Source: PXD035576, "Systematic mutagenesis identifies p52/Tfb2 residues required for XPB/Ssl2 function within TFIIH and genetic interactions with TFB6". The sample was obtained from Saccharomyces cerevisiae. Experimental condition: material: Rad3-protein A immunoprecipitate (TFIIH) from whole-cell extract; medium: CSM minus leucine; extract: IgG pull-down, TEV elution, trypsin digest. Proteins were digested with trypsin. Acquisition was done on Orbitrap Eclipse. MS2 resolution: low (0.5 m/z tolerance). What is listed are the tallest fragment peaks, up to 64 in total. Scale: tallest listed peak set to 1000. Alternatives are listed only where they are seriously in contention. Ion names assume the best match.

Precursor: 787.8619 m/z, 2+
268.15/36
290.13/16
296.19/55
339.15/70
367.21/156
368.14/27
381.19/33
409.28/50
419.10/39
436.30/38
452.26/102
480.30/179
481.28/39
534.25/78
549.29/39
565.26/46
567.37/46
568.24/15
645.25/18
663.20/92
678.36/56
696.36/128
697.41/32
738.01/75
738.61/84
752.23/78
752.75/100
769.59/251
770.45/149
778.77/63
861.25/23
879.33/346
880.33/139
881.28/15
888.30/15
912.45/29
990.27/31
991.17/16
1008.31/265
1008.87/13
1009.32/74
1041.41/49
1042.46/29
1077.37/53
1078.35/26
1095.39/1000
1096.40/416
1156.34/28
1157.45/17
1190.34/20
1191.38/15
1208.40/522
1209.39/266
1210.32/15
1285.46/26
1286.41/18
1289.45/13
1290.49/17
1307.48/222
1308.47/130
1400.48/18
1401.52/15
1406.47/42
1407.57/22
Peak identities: 290.13 y2 +DR, 419.10 y3 +E, 534.25 y4 +D, 663.20 y5 +E, 879.33 y7 +SE, 1008.31 y8 +E, 1095.39 y9 +S, 1208.40 y10 +I, 1307.48 y11 +V, 1406.47 y12 +V, 752.75 y13++ +P, 268.15 b3 +APV, 367.21 b4 +V, 480.30 b5 +I, 567.37 b6 +S, 696.36 b7 +E, 912.45 b9 +SE, 1041.41 b10 +E, 1285.46 b12 +DE, 645.25 y5-H2O, 861.25 y7-H2O, 990.27 y8-H2O, 1077.37 y9-H2O, 549.29 b6-H2O, 678.36 b7-H2O, 339.15 a4, 452.26 a5, 778.77 precursor-H2O++, 368.14 b4 iso1, 481.28 b5 iso1, 568.24 b6 iso1, 697.41 b7 iso1, 880.33 y7 iso1, 991.17 y8-H2O iso1, 1042.46 b10 iso1, 1096.40 y9 iso1, 1209.39 y10 iso1, 1286.41 b12 iso1, 1308.47 y11 iso1, 1407.57 y12 iso1
Proposed peptide: APVVISESEEDEDR, very strong, 99%
Modified residues: none
Error: -1.0 ppm
Matched intensity: 81%
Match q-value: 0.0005
Precursor neutral mass: 1573.709 Da
Residues the ladder does not order: S8-E9, D13-R14